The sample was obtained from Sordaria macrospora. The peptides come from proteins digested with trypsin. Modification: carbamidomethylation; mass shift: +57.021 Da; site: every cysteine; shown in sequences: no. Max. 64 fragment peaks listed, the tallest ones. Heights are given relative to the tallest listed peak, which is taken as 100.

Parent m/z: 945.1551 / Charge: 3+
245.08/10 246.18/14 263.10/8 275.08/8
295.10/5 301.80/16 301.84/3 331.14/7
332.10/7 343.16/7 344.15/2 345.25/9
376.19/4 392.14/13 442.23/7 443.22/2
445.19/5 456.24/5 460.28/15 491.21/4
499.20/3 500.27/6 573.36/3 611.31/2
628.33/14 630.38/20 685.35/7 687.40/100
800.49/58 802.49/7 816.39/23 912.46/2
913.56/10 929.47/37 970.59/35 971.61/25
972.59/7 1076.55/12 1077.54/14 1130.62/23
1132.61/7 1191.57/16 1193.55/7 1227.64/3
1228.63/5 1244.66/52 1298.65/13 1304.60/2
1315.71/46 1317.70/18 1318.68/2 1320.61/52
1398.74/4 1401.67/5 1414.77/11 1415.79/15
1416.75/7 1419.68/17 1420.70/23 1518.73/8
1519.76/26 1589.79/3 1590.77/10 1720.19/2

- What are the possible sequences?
  KEELQGMIFDEVVANCGLLGGLDVVK, 99%

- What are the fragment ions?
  {"687.40": "y(7)", "800.49": "y(8)", "1244.66": "y(12)", "1320.61": "b(11)", "1315.71": "y(13)", "929.47": "b(8)", "970.59": "y(10)", "1130.62": "y(11)", "816.39": "b(7)", "630.38": "y(6)", "1419.68": "b(12)", "1191.57": "b(10)", "460.28": "y(4)", "246.18": "y(2)", "628.33": "b(5)", "392.14": "int(FDE)", "1076.55": "b(9)", "1414.77": "y(14)", "245.08": "int(DE)", "913.56": "y(9)", "345.25": "y(3)", "1518.73": "b(13)", "263.10": "int(FD)", "275.08": "int(NC)", "685.35": "b(6)", "343.16": "int(GGLD)", "331.14": "int(CGL)", "332.10": "int(NCG)", "500.27": "b(4)", "445.19": "int(VANC)", "456.24": "b(8)-H2O++", "1401.67": "b(12)-H2O", "491.21": "int(FDEV)", "376.19": "int(IFD)", "1589.79": "b(14)", "573.36": "y(5)", "1227.64": "y(12)-NH3", "344.15": "int(DEV)", "912.46": "b(8)-NH3"}

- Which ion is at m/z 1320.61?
  The peak at m/z 1320.61 belongs to b(11), i.e. the first 11 residues (KEELQGMIFDE), charge 1+.